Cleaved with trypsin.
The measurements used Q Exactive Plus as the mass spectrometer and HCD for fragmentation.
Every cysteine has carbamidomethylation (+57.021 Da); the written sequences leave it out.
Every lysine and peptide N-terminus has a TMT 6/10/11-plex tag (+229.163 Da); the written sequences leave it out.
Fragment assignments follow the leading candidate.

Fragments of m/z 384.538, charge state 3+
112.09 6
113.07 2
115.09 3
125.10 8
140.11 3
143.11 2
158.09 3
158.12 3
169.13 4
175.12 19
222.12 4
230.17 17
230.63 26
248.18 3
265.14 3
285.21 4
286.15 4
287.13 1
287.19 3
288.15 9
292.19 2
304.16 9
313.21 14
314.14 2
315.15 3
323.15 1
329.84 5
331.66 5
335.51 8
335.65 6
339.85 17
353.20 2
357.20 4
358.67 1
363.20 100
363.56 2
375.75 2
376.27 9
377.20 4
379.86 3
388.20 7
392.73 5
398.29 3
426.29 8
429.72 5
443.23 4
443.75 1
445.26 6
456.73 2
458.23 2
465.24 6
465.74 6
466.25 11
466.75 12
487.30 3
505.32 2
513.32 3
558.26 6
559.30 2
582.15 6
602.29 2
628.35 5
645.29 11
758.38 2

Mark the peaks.
112.09 = immonium R-NH3; 158.09 = y1-NH3; 175.12 = y1; 222.12 = y3-NH3^2+; 230.17 = cleaved tag; 230.63 = y3^2+; 286.15 = y2-H2O; 287.13 = y2-NH3; 288.15 = y4^2+; 304.16 = y2; 323.15 = y5-NH3^2+; 331.66 = y5^2+; 363.20 = precursor-CH4SO^3+; 377.20 = b1; 388.20 = y6^2+; 426.29 = b2-CH4SO; 443.23 = y3-NH3; 513.32 = b3-CH4SO; 558.26 = y4-NH3; 628.35 = b4-CH4SO; 645.29 = y5-NH3; 758.38 = y6-NH3

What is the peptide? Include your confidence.
1. M(ox)LSDRER	secure, 99%

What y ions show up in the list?
y1, y2, y3, y4, y5 and y6.

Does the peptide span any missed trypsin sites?
After R5; 1 in total.